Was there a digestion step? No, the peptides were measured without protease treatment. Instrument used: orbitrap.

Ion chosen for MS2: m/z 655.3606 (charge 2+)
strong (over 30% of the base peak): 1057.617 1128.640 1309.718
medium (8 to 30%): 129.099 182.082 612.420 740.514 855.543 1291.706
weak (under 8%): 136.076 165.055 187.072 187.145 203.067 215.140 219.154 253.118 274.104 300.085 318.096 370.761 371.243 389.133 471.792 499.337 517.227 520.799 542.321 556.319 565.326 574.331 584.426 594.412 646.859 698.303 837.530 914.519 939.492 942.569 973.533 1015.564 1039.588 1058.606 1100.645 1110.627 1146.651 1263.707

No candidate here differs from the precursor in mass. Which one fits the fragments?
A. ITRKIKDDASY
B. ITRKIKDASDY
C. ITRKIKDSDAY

Candidate C. Matched b and y fragment ions: 11 for A, 11 for B and 15 for C.

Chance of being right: 0.99
Peak identities: 136.076 -> imm(Y); 182.082 -> y(1); 187.072 -> internal-DA; 187.145 -> a(2); 203.067 -> internal-DS; 215.140 -> b(2); 253.118 -> y(2); 274.104 -> internal-SDA; 300.085 -> internal-DSD-H2O; 318.096 -> internal-DSD; 370.761 -> b(6)^2; 371.243 -> b(3); 389.133 -> internal-DSDA; 471.792 -> b(8)^2; 499.337 -> b(4); 520.799 -> b(9)-NH3^2; 556.319 -> b(10)-NH3^2; 584.426 -> a(5); 594.412 -> b(5)-H2O; 612.420 -> b(5); 698.303 -> y(6); 740.514 -> b(6); 837.530 -> b(7)-H2O; 855.543 -> b(7); 939.492 -> y(8); 942.569 -> b(8); 1039.588 -> b(9)-H2O; 1057.617 -> b(9); 1100.645 -> a(10); 1110.627 -> b(10)-H2O; 1128.640 -> b(10); 1309.718 -> prec